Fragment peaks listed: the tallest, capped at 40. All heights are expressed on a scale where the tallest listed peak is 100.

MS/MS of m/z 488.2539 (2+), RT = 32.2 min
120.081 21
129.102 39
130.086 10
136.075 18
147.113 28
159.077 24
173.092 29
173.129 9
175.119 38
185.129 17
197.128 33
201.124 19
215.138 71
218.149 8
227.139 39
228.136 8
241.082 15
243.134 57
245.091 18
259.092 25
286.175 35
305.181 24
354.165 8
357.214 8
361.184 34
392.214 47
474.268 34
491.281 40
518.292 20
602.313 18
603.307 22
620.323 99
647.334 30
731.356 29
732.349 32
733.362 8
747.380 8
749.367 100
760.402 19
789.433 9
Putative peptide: [Acetyl]-ALEEVSSAK
Confidence: near certain
Modified residues: acetylation on the N-terminus
Theoretical neutral mass: 974.4920 Da
Precursor error: +1.2 ppm
Explained intensity: 60%
Backbone bonds with an ion: 7 of 8
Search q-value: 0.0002
Observed mass: 974.493 Da
Order not fixed by the main ion series: A1-L2
Peaks accounted for:
749.367	y7
620.323	y6
215.138	LE-28 internal
243.134	LE internal
392.214	y4
491.281	y5
129.102	y1-18
227.139	b2
731.356	y7-18
147.113	y1
259.092	EE internal
305.181	y3
159.077	SA internal
201.124	y2-17
602.313	y6-18
241.082	EE-18 internal
130.086	y1-17
218.149	y2

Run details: Protease used: trypsin. Frag. method: HCD.